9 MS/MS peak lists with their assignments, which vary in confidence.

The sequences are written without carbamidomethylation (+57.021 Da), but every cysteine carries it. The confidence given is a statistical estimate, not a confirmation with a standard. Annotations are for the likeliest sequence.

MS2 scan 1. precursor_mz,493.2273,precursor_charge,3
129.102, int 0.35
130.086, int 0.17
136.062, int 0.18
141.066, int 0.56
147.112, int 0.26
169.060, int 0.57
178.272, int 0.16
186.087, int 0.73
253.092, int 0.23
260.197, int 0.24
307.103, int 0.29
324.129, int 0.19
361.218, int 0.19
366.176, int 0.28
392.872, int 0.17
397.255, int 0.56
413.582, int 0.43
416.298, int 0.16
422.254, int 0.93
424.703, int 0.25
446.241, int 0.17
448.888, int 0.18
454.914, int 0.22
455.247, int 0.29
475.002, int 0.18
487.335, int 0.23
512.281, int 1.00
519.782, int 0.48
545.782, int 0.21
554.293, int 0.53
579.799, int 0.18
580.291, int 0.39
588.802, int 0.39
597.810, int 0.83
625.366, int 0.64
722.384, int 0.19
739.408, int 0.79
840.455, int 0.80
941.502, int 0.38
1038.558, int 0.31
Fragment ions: 129.102 = y1-H2O | 130.086 = y1-NH3 | 147.112 = y1 | 169.060 = b2-NH3 | 186.087 = b2 | 253.092 = internal DH | 260.197 = y2 | 366.176 = internal IDH | 397.255 = y3 | 512.281 = y4 | 519.782 = y9²⁺ | 554.293 = y10-H3PO4²⁺ | 597.810 = y11-H3PO4²⁺ | 625.366 = y5 | 722.384 = y6-NH3 | 739.408 = y6 | 840.455 = y7 | 941.502 = y8 | 1038.558 = y9
Candidate sequences:
  ANSS(ph)PTTNIDHLK (95%)

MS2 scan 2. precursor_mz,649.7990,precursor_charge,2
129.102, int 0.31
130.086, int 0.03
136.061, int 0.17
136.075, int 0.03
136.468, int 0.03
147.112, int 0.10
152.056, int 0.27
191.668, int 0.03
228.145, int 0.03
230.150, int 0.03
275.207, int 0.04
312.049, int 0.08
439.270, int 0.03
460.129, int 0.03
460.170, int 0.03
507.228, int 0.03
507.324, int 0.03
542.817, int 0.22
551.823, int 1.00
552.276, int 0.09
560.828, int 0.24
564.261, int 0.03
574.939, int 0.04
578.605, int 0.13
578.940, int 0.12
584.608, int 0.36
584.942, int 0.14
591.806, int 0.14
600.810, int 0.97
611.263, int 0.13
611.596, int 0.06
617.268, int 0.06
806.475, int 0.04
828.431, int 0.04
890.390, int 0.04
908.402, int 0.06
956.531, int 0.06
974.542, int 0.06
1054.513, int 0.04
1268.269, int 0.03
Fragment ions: no ion series assigned
Candidate sequences: unknown

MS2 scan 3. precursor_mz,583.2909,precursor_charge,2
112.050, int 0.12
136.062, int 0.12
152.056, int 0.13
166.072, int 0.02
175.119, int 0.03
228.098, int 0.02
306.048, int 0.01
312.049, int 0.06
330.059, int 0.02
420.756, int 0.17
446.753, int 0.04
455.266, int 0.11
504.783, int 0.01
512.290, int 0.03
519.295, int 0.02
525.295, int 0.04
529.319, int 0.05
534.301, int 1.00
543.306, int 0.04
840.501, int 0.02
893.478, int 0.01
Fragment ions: no ion series assigned
Candidate sequences: none found

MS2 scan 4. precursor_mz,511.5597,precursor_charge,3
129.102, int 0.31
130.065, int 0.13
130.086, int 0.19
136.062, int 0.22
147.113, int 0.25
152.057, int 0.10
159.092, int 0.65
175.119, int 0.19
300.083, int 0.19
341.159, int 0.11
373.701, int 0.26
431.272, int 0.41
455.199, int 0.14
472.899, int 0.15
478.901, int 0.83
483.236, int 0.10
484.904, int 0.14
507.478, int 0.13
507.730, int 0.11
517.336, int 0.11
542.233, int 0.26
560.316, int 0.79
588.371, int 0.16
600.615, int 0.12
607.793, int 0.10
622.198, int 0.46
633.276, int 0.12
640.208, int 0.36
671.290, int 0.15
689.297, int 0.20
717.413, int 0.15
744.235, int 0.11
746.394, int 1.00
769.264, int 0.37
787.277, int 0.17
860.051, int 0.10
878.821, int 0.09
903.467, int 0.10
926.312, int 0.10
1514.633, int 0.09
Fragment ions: 159.092 = Imm-W | 175.119 = y1 | 341.159 = b3-H3PO4 | 373.701 = y5²⁺ | 431.272 = y3 | 455.199 = b4-H3PO4 | 478.901 = p-H3PO4³⁺ | 542.233 = b5-H3PO4 | 560.316 = y4 | 622.198 = b5-H2O | 640.208 = b5 | 689.297 = b6-H3PO4 | 746.394 = y5 | 769.264 = b6-H2O | 787.277 = b6
Candidate sequences:
  RDS(ph)NSFWEQKR (98%)

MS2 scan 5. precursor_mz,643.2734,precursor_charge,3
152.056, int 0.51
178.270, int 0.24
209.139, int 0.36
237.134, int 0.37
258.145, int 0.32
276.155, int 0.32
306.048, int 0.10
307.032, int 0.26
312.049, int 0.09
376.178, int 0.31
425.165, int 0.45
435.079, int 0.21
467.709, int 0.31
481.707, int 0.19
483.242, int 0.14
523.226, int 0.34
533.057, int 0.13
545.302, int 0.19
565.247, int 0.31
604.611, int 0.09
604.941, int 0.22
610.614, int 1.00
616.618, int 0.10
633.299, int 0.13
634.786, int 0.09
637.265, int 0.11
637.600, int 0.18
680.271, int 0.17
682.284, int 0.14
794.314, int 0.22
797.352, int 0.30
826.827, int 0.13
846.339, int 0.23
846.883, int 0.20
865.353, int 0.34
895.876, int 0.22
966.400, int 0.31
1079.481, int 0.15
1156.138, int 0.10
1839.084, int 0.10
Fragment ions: 209.139 = a2 | 237.134 = b2 | 258.145 = y2-H2O | 276.155 = y2 | 376.178 = b7-H3PO4²⁺ | 425.165 = b7²⁺ | 481.707 = b8²⁺ | 483.242 = b9-H3PO4²⁺ | 523.226 = b9-H2O²⁺ | 565.247 = y5 | 610.614 = p-H3PO4³⁺ | 633.299 = b12-H3PO4²⁺ | 637.265 = p-H2O³⁺ | 637.600 = p-NH3³⁺ | 680.271 = y6 | 682.284 = b12²⁺ | 794.314 = y7 | 797.352 = y15-H3PO4²⁺ | 826.827 = b15²⁺ | 846.339 = y15²⁺ | 846.883 = y16-H3PO4²⁺ | 865.353 = y8 | 895.876 = y16²⁺ | 966.400 = y9 | 1079.481 = y10
Candidate sequences:
  HVSRSS(ph)DITANDSSDEK (45%)
  HVSRS(ph)SDITANDSSDEK (40%)
  HVS(ph)RSSDITANDSSDEK (15%)
These differ only in where the modification sits.

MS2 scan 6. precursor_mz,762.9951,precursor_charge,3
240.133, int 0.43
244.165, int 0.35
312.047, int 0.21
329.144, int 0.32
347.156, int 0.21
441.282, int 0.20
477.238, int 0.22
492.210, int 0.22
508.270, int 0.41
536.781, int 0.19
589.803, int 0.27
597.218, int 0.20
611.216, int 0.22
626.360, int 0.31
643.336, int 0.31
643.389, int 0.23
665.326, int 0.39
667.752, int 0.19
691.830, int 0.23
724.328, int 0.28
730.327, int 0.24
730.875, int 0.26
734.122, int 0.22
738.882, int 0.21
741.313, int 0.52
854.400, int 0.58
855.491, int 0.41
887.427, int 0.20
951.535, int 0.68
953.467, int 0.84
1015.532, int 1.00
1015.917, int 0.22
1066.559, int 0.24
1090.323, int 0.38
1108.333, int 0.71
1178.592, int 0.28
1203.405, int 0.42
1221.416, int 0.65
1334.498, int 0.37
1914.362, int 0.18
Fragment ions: no ion series assigned
Candidate sequences: unidentified

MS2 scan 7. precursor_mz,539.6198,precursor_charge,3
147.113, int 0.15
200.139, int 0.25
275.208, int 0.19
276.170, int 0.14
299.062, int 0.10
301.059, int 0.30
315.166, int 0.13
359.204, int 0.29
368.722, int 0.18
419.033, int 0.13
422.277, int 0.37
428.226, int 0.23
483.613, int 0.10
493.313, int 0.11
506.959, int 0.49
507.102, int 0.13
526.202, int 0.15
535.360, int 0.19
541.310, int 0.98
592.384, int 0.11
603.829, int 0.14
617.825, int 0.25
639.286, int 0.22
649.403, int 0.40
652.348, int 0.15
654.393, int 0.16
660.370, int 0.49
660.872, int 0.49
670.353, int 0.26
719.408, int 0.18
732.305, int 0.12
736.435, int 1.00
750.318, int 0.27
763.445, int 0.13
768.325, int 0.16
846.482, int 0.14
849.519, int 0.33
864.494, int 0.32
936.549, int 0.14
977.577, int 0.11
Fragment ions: 147.113 = y1 | 200.139 = b2 | 275.208 = y2 | 276.170 = internal FK | 315.166 = internal LSN | 368.722 = y6²⁺ | 422.277 = y3 | 506.959 = p-H3PO4³⁺ | 535.360 = y4 | 603.829 = y11-H3PO4²⁺ | 649.403 = y5 | 660.370 = y12-H3PO4²⁺ | 660.872 = y12-H3PO4²⁺+i | 670.353 = b7-H3PO4 | 719.408 = y6-NH3 | 736.435 = y6 | 750.318 = b7-H2O | 768.325 = b7 | 849.519 = y7 | 936.549 = y8
Candidate sequences:
  AKLS(ph)NSSLSNLFKK (80%)
  AKLSNS(ph)SLSNLFKK (20%)
These differ only in where the modification sits.

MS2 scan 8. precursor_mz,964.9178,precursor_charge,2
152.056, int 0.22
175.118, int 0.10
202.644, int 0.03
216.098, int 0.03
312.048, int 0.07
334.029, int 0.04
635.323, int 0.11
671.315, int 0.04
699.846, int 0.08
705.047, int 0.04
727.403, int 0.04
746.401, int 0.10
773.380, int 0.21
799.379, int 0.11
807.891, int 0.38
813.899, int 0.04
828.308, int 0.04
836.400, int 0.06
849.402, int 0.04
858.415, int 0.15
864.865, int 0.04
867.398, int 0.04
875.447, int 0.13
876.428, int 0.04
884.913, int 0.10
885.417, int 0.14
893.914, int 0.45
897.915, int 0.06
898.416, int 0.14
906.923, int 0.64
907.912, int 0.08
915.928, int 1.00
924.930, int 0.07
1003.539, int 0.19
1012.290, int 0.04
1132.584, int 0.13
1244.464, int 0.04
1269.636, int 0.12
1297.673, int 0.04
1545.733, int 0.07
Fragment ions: 175.118 = y1 | 635.323 = y10²⁺ | 699.846 = y11²⁺ | 746.401 = y6 | 773.380 = y12²⁺ | 807.891 = y13-H3PO4²⁺ | 828.308 = b7-H3PO4 | 858.415 = y7-NH3 | 875.447 = y7 | 915.928 = p-H3PO4²⁺ | 1003.539 = y8 | 1132.584 = y9 | 1269.636 = y10 | 1545.733 = y12
Candidate sequences:
  DTS(ph)FEHEKESEILER (95%)

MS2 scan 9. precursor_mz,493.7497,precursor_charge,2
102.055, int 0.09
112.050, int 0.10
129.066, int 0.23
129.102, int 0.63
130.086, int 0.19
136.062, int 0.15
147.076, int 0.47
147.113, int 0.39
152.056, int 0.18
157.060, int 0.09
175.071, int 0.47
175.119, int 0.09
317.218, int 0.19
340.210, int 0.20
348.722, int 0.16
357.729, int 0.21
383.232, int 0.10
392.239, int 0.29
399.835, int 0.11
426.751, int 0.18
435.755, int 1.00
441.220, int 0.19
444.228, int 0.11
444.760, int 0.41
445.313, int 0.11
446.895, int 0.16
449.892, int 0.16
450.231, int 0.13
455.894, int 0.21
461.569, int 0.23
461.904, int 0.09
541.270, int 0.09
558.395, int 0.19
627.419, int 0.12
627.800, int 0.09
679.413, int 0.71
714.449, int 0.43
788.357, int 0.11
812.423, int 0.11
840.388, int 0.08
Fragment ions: 129.102 = y1-H2O | 130.086 = y1-NH3 | 147.076 = a2 | 147.113 = y1 | 157.060 = b2-H2O | 175.071 = b2 | 317.218 = y3 | 357.729 = y7-H3PO4²⁺ | 444.760 = p-H3PO4²⁺ | 445.313 = y4 | 450.231 = y8²⁺ | 558.395 = y5 | 627.419 = y6-H3PO4 | 714.449 = y7-H3PO4 | 812.423 = y7 | 840.388 = b8
Candidate sequences:
  SSSS(ph)LKGIK (95%)
  SSS(ph)SLKGIK (5%)
These differ only in where the modification sits.

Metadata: The study's record names Saccharomyces cerevisiae and Homo sapiens. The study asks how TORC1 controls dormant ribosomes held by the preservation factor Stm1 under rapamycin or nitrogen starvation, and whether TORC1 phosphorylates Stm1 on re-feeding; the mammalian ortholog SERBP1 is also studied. Instrument | Orbitrap Fusion Lumos.